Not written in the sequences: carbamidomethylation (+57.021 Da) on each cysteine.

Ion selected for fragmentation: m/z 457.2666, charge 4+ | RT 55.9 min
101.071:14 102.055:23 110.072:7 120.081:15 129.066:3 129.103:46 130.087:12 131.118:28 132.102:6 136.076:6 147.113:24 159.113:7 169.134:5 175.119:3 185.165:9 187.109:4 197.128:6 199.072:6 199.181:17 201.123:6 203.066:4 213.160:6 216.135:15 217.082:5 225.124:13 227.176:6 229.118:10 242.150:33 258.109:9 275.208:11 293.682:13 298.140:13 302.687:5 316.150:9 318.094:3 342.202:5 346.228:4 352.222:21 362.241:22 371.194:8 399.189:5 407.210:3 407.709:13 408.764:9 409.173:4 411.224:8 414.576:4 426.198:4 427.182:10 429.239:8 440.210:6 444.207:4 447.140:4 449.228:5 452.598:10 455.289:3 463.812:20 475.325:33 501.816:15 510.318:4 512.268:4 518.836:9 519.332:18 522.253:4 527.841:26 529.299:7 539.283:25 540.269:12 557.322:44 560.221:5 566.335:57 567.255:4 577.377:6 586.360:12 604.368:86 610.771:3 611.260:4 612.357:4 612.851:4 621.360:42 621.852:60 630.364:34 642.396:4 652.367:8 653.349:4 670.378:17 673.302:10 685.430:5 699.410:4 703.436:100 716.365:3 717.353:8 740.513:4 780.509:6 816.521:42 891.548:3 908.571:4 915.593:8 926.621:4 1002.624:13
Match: IIN[Deamidated]SDEVQSVVRPIKK - 0.98
Chemical formula: C80H140N22O26 | Theoretical neutral mass: 1825.0309 Da | Error: +3.5 ppm | Intensity explained: 20% | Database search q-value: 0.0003 | Order not fixed by the main ion series: D5-E6, S9-V10, V11-I14
Labelled peaks: 129.103: y1-H2O+, 527.841: y9++, 147.113: y1+, 102.055: immonium E, 463.812: y8++, 519.332: y9-NH3++, 199.181: a2+, 101.071: immonium Q, 130.087: y1-NH3+, 275.208: y2+, 673.302: b6+, 518.836: y9-H2O++, 411.224: b4-H2O+, 429.239: b4+, 227.176: b2+, 577.377: y10++, 342.202: b3+, 926.621: y8+, 699.410: y12++, 740.513: y6+

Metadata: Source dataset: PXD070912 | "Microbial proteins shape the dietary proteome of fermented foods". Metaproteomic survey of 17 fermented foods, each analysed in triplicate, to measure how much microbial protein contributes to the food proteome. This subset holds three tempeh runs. Sample details: material: tempeh; extract: SDS lysate, S-Trap tryptic peptides. The protease here was trypsin. Mass spectrometer: Orbitrap Exploris 480. Fragmentation method: HCD.